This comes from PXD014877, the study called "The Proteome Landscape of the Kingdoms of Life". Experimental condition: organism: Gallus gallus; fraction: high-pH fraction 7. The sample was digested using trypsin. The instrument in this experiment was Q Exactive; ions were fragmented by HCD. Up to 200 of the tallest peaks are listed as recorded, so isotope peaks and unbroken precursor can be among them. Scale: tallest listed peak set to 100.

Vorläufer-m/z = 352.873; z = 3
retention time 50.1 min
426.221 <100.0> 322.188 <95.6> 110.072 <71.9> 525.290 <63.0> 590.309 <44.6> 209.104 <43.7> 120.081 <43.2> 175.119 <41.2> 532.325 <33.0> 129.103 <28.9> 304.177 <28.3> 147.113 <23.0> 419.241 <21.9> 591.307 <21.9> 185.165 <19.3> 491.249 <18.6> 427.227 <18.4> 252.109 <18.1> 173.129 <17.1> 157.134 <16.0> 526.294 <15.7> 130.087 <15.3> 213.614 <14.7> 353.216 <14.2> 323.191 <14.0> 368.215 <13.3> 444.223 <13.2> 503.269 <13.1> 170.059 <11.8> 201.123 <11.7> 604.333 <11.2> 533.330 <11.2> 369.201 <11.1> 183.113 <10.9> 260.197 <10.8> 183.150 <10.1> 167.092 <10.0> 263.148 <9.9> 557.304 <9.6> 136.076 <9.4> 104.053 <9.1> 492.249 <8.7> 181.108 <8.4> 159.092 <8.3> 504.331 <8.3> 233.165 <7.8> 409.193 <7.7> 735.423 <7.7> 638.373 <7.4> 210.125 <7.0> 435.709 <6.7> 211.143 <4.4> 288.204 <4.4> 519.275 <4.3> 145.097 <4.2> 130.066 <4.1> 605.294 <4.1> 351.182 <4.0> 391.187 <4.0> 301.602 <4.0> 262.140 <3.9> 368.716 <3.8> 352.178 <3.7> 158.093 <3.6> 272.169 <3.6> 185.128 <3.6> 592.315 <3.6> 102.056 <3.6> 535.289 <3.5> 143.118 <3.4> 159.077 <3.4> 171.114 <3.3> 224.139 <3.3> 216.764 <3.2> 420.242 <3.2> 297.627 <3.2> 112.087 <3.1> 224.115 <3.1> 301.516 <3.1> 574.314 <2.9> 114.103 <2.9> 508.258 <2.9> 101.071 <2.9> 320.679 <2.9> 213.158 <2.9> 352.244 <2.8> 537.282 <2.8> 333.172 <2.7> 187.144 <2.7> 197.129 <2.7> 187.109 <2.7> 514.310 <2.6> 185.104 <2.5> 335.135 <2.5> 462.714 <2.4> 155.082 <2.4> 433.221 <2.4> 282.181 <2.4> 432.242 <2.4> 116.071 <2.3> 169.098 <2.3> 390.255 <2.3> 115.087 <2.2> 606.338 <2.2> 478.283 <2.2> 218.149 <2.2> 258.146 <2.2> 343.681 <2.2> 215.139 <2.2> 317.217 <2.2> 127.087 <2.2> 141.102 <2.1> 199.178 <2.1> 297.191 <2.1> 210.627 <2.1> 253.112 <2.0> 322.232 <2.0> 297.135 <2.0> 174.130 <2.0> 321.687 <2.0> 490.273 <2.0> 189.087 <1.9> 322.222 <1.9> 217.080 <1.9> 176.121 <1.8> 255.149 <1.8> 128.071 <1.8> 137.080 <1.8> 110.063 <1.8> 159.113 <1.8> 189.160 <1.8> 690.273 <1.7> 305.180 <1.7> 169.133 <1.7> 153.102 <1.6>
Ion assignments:
- Imm-H, 110.072
- Imm-R-NH3, 112.087
- internal-AL-CO, 157.134
- y1-NH3, 158.093
- y1, 175.119
- y1 13C, 176.121
- a2, 181.108
- internal-LP-CO, 183.150
- y2²⁺, 185.104
- internal-AL, 185.128
- internal-LV-CO, 185.165
- b2, 209.104
- b4²⁺, 210.125
- b4²⁺ 13C, 210.627
- internal-LP, 211.143
- internal-LV, 213.158
- y3²⁺, 213.614
- internal-GH[Carbamidomethyl]-CO, 224.115
- internal-GH[Carbamidomethyl], 252.109
- internal-GH[Carbamidomethyl] 13C, 253.112
- y4²⁺, 263.148
- internal-ALP, 282.181
- b3-H2O, 304.177
- b3-H2O 13C, 305.180
- b3, 322.188
- b3 13C, 323.191
- y6²⁺, 368.215
- y6²⁺ 13C, 368.716
- y2, 369.201
- y3-NH3, 409.193
- b4, 419.241
- b4 13C, 420.242
- y3, 426.221
- y3 13C, 427.227
- a5, 504.331
- y4-NH3, 508.258
- b5-H2O, 514.310
- y4, 525.290
- y4 13C, 526.294
- b5, 532.325
- b5 13C, 533.330
- y5, 638.373
- y6, 735.423
Candidate peptides: {"HALPLVGH[Carbamidomethyl]R": 0.90}
Modifications: carbamidomethylation on H8 | Monoisotopic mass: 1055.5988 Da | Explained intensity: 58% | Precursor neutral mass: 1055.597 Da | Order taken from the database: H1-A2